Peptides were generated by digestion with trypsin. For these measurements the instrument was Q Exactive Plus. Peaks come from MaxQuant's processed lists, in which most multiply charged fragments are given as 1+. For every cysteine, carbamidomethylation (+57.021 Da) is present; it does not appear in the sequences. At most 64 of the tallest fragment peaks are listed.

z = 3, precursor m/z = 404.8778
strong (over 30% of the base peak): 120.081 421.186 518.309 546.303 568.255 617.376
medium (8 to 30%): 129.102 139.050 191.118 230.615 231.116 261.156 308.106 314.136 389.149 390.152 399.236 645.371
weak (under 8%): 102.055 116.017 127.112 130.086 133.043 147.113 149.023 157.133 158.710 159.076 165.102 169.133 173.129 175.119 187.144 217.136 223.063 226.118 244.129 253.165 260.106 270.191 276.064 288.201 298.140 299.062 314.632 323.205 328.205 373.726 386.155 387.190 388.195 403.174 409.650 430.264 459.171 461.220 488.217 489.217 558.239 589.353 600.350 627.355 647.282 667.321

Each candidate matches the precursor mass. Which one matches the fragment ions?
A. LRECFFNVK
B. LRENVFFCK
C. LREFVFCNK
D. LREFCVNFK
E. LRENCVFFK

Which one? C, LREFVFCNK. b and y ions that find a matching peak: 3 for A, 3 for B, 9 for C, 5 for D and 3 for E.

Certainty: almost certain
Ions assigned:
102.06 → Imm-E
120.08 → Imm-F
129.10 → y(1)-H2O+
130.09 → y(1)-NH3+
133.04 → Imm-C(cam)
147.11 → y(1)+
191.12 → b(3)-H2O++
244.13 → y(2)-NH3+
253.17 → b(2)-NH3+
261.16 → y(2)+
270.19 → b(2)+
308.11 → FC internal
399.24 → b(3)+
403.17 → y(3)-H2O+
421.19 → y(3)+
518.31 → a(4)+
546.30 → b(4)+
568.26 → y(4)+
617.38 → a(5)+
627.36 → b(5)-H2O+
645.37 → b(5)+
667.32 → y(5)+